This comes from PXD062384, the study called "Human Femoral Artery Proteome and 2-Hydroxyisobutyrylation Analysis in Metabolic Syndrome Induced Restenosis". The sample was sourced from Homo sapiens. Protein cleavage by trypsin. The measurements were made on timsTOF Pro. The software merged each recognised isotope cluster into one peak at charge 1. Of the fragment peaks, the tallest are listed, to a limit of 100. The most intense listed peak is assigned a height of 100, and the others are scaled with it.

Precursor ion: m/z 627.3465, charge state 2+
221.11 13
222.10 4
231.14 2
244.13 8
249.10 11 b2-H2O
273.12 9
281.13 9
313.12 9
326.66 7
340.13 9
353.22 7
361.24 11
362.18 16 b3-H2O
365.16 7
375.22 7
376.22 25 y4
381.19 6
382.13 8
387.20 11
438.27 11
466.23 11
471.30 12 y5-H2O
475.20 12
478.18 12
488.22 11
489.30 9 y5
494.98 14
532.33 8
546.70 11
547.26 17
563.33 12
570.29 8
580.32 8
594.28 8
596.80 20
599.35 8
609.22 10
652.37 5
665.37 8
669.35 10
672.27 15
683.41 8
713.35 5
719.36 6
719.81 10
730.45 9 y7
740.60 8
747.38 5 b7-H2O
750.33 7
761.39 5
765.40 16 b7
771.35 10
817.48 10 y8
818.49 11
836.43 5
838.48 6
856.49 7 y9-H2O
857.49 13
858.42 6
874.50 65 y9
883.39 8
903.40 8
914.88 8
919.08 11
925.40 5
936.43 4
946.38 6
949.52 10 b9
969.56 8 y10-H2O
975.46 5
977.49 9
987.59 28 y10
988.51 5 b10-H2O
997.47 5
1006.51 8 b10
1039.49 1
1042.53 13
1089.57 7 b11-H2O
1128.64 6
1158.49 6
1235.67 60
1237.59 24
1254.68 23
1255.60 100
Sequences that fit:
* EHLGSQLIAGTK, 0.99
Modified residues: none; Molecular formula: C54H92N16O18; Precursor mass error: +0.7 ppm; Intensity explained: 25%; Cleavages seen: 8 of 11; Observed mass: 1252.678 Da